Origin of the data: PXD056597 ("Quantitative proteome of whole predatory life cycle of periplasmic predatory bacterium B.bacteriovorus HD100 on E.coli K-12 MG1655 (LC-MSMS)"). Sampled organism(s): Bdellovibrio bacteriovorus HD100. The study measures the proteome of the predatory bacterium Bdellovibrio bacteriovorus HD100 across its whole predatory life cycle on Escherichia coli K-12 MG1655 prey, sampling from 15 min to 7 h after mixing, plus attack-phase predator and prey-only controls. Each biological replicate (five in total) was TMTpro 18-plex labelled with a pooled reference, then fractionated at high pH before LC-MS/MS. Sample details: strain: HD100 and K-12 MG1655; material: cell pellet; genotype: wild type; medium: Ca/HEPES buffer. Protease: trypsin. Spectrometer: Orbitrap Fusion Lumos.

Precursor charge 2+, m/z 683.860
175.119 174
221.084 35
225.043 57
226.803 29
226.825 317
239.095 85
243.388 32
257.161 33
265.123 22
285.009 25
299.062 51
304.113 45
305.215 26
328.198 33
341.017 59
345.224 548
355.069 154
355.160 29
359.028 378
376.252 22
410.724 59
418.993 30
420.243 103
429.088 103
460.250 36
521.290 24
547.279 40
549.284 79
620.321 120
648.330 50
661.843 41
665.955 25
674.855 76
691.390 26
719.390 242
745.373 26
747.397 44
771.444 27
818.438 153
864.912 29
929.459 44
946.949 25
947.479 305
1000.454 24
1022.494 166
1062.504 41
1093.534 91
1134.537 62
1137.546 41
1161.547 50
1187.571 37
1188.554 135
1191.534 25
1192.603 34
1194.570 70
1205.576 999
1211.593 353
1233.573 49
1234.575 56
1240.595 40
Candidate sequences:
* (tmtpro)-DEAVTSDAVR: firm
PTMs: a TMTpro tag on the N-terminus; Chemical formula: C50[13C]7H96N14[15N]2O22; Calculated monoisotopic mass: 1365.7061 Da; Bond coverage: 9 of 9; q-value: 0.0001; Source protein: Uncharacterized protein (Bd2361, Q6MKM7); Protein's organism: Bdellovibrio bacteriovorus
What each peak is: y3 (345.224) | y9 (947.479) | b4 (719.390) | y1 (175.119) | b7 (1022.494) | y8 (818.438) | b3 (620.321) | b1 (420.243) | b8 (1093.534) | b2 (549.284) | p-H2O^2 (674.855) | y6 (648.330) | internal TSD (304.113) | y7 (747.397) | y5 (547.279) | y4 (460.250) | b9 (1192.603) | y2-NH3 (257.161) | y3-NH3 (328.198) | tag ion (305.215) | a4 (691.390) | a2 (521.290)